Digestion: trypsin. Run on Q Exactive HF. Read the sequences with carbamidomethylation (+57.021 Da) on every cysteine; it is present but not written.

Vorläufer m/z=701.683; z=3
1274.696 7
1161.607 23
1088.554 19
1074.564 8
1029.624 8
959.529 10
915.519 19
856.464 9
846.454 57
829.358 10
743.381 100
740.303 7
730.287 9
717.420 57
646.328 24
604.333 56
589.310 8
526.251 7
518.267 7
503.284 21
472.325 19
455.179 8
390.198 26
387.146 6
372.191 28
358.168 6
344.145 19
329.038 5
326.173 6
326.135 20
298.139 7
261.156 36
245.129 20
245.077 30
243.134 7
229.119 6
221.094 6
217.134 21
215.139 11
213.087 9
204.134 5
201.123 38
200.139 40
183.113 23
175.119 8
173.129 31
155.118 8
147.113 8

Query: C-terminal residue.
Lysine, written K.

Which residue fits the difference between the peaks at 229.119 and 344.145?
Here the gap is 115.026, a match for aspartate (D) with its residue mass of 115.027.

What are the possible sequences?
  EVDEVDAALSDLEITLEGGK: firm

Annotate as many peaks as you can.
- y7, 717.420
- y8, 846.454
- y6, 604.333
- a2, 201.123
- y3, 261.156
- internal DE, 245.077
- y4-H2O, 372.191
- y4, 390.198
- y11, 1161.607
- y5, 503.284
- b3-H2O, 326.135
- b3, 344.145
- internal IT, 215.139
- b8, 829.358
- y9, 959.529
- y10, 1074.564
- b4-H2O, 455.179
- y1, 147.113
- y12, 1274.696
- internal LE, 243.134
- b7-H2O, 740.303
- b2, 229.119
- y2, 204.134

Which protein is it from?
Fermitin family homolog 2 (Fermt2, Q8CIB5), residues 342 to 361.

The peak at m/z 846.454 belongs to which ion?
m/z 846.454: y8, the last 8 residues (EITLEGGK), charge 1+.

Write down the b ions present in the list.
b2, b3 and b8.

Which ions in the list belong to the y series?
y1, y2, y3, y4, y5, y6, y7, y8, y9, y10, y11 and y12.